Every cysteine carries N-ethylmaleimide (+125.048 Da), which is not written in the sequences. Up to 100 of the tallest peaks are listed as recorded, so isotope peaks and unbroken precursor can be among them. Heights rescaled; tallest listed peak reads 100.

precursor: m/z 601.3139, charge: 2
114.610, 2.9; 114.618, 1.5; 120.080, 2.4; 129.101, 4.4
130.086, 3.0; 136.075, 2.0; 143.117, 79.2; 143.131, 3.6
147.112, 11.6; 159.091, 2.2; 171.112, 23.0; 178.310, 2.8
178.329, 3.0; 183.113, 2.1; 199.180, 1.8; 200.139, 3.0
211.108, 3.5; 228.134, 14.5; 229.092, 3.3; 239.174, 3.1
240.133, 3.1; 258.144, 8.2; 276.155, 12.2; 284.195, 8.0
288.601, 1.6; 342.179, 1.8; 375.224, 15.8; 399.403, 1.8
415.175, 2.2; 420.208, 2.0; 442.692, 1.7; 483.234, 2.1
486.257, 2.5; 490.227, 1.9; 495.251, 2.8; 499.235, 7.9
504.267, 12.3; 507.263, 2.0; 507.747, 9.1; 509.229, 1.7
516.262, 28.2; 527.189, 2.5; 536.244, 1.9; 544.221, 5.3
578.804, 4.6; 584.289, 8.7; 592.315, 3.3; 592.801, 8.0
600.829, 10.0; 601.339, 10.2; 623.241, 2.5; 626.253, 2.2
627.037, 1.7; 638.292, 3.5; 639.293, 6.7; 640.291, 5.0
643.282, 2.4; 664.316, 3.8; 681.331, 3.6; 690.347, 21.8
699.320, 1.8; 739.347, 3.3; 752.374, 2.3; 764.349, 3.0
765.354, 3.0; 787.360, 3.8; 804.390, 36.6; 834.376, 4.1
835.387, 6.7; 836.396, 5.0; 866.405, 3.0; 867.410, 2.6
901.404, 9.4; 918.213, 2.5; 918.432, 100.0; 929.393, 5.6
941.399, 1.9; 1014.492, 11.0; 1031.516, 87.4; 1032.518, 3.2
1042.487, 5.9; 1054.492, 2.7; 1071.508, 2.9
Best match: GILNNWEVEK
Conf.: confident, 99%
Matched intensity: 75%
Bonds covered: 8 of 9
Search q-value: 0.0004
Neutral mass: 1200.613 Da
Order taken from the database: G1-I2
Peak identities: [(129.101, "y1-18"), (130.086, "y1-17"), (143.117, "a2"), (147.112, "y1"), (159.091, "W immonium"), (171.112, "b2"), (200.139, "int. LN-28"), (228.134, "int. LN"), (229.092, "int. NN"), (258.144, "y2-18"), (276.155, "y2"), (284.195, "b3"), (342.179, "int. LNN"), (375.224, "y3"), (415.175, "int. NNW"), (486.257, "y4-18"), (495.251, "b5-17"), (504.267, "y4"), (507.747, "y8-17(2+)"), (516.262, "y8(2+)"), (592.315, "precursor-18(2+)"), (592.801, "precursor-17(2+)"), (681.331, "b6-17"), (690.347, "y5"), (787.360, "y6-17"), (804.390, "y6"), (901.404, "y7-17"), (918.432, "y7"), (1014.492, "y8-17"), (1031.516, "y8"), (1032.518, "y8 13C")]

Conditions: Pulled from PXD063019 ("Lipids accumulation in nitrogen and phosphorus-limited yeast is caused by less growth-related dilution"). Organisms in this study: Yarrowia lipolytica and Rhodotorula toruloides. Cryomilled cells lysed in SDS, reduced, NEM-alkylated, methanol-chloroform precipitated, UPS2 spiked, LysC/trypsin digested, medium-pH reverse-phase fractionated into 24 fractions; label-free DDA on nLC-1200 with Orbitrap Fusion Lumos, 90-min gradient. Conditions of this sample: strain: IFO0880; material: cells; method: label-free data-dependent acquisition, Orbitrap Fusion Lumos. Proteolysis: trypsin. The peptide ions were fragmented by HCD.